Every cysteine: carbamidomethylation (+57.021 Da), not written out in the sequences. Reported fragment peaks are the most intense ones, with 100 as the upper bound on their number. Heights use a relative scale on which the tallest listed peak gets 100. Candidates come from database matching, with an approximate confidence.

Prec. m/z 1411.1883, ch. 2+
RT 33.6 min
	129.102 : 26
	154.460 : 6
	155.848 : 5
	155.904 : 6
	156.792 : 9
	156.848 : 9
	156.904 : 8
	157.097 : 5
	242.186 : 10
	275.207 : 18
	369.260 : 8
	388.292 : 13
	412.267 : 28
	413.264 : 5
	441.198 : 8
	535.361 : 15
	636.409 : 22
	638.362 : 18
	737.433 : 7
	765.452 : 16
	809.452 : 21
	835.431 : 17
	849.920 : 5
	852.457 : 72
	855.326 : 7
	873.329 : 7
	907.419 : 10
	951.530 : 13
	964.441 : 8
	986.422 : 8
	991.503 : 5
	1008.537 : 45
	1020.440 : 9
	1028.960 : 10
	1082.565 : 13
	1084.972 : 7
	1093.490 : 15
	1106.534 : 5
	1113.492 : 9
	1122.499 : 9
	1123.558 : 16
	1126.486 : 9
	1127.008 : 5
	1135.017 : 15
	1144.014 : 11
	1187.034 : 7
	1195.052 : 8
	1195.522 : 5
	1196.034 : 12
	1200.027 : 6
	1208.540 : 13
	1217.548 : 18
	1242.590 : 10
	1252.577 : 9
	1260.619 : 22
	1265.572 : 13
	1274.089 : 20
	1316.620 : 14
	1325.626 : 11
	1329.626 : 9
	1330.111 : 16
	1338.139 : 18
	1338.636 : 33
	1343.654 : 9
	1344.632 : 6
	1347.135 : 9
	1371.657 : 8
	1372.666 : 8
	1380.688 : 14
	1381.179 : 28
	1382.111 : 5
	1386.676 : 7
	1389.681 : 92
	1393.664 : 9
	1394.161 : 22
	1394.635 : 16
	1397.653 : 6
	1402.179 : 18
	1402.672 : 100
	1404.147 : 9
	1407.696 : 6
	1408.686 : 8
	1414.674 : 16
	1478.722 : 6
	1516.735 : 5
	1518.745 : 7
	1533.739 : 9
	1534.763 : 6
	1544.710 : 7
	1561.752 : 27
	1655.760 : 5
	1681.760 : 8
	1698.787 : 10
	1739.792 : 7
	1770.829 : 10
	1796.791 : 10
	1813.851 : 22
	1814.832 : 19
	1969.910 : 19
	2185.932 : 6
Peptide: (+43.01)-LVRPEVDVMCTAFHDNEETFLKK
P(correct): 35%
Ion assignments:
| m/z | ion |
|---|---|
| 275.207 | y2+ |
| 388.292 | y3+ |
| 535.361 | y4+ |
| 636.409 | y5+ |
| 765.452 | y6+ |
| 1008.537 | y8+ |
| 1123.558 | y9+ |
| 1260.619 | y10+ |
| 1407.696 | y11+ |
| 1478.722 | y12+ |
| 1739.792 | y14+ |
| 1969.910 | y16+ |
| 157.097 | b1+ |
| 412.267 | b3+ |
| 638.362 | b5+ |
| 737.433 | b6+ |
| 852.457 | b7+ |
| 951.530 | b8+ |
| 1082.565 | b9+ |
| 1242.590 | b10+ |
| 1343.654 | b11+ |
| 1414.674 | b12+ |
| 1561.752 | b13+ |
| 1698.787 | b14+ |
| 849.920 | b14++ |
| 1813.851 | b15+ |
| 907.419 | b15++ |
| 964.441 | b16++ |
| 1028.960 | b17++ |
| 2185.932 | b18+ |
| 1093.490 | b18++ |
| 1144.014 | b19++ |
| 1217.548 | b20++ |
| 1274.089 | b21++ |
| 1338.139 | b22++ |
| 991.503 | y8-NH3+ |
| 1106.534 | y9-NH3+ |
| 1389.681 | y11-H2O+ |
| 835.431 | b7-NH3+ |
| 1325.626 | b11-H2O+ |
| 1397.653 | b12-NH3+ |
| 1544.710 | b13-NH3+ |
| 1681.760 | b14-NH3+ |
| 1796.791 | b15-NH3+ |
| 1020.440 | b17-NH3++ |
| 1084.972 | b18-NH3++ |
| 1135.017 | b19-H2O++ |
| 1208.540 | b20-H2O++ |
| 1265.572 | b21-NH3++ |
| 1329.626 | b22-NH3++ |
| 129.102 | a1+ |
| 1402.179 | prec-H2O++ |
| 1402.672 | prec-NH3++ |
| 242.186 | internal-LK |
| 441.198 | internal-PEVD |
| 1338.636 | b22++ isotope |

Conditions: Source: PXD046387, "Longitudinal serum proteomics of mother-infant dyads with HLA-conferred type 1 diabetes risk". Sample species: Homo sapiens. Serum proteomes were profiled longitudinally in mother-infant dyads with HLA-conferred type 1 diabetes susceptibility, where infants were weaned to extensively hydrolyzed or regular infant formula. Maternal samples were taken in pregnancy, at delivery and postpartum, and infant samples from cord blood onward, to study feeding effects, dyad correlations and perinatal and age-related changes. Sample conditions: material: cord blood serum; clinical group: HLA-conferred type 1 diabetes risk; time: birth. Protease for the digest: trypsin. MS instrument: Q Exactive HF | fragmentation: HCD.